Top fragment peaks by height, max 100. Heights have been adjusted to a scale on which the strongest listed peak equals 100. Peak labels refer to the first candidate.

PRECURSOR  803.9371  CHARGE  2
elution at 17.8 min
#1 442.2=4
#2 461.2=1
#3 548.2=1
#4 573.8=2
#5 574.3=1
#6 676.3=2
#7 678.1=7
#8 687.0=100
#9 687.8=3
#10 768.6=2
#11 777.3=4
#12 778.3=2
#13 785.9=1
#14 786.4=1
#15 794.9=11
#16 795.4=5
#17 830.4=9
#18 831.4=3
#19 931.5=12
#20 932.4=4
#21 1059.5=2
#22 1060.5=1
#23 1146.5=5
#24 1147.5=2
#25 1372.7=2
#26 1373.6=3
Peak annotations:
- 830.4: y8
- 931.5: y9
- 1059.5: y10
- 1146.5: y11
- 1372.7: y13
- 687.0: y13 2+
- 768.6: y14 2+
- 461.2: b4
- 548.2: b5
- 676.3: b6
- 777.3: b7
- 1373.6: b13
- 794.9: precursor-H2O 2+
- 778.3: b7 isotope
- 831.4: y8 isotope
- 932.4: y9 isotope
- 1060.5: y10 isotope
- 1147.5: y11 isotope
Peptide call: AYPESKTPLTATLSK
Probability: 99%
Close rivals: n/a
Mods: none
Molecular formula: C72H119N17O24
Mass error: -1.1 ppm
Matched intensity: 87%
Cleavages seen: 7 of 14
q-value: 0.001
Protein: Immunoglobulin heavy constant alpha 1 (IGHA1, P01876)
Location: 207-221
Organism: Homo sapiens
Precursor neutral mass: 1605.860 Da
Peptide ends: one end was not made by the enzyme

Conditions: The origin of the sample is Homo sapiens. The digest was prepared with trypsin. Instrument: LTQ Orbitrap Velos. Fragment masses are of low resolution, good to about 0.5 m/z.